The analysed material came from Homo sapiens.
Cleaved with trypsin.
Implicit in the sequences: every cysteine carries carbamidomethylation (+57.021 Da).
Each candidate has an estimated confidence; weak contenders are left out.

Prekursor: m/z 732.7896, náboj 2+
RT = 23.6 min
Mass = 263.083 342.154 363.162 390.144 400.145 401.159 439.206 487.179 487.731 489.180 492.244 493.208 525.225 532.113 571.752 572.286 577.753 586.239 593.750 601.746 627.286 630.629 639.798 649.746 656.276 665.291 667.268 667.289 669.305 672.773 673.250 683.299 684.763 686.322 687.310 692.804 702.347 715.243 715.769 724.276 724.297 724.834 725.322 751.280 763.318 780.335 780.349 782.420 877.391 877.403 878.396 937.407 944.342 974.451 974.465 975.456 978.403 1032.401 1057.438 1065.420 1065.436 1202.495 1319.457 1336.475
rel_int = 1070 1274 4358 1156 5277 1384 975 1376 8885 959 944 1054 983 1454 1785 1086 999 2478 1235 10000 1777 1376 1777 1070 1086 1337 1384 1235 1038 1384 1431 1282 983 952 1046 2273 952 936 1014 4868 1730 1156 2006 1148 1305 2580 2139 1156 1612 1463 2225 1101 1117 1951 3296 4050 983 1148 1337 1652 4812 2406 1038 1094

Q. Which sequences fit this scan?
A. MMHSNMETLY[+79.9663]K [confident]

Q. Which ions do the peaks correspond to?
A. 390.144 -> y2, 400.145 -> b3, 487.179 -> b4, 601.746 -> y9++, 667.268 -> y10++, 715.243 -> b6-NH3, 724.276 -> prec-NH3++, 944.342 -> b8-H2O, 978.403 -> y7, 1057.438 -> b9-H2O, 1065.436 -> y8, 1202.495 -> y9

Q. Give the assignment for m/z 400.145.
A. The annotation at m/z 400.145 is b3, which stands for the first 3 residues (MMH), charge 1+.

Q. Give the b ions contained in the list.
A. b3 and b4.

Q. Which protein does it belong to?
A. Protein diaphanous homolog 1 (DIAPH1, O60610), residues 1106 to 1116.

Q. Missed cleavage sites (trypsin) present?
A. It has none.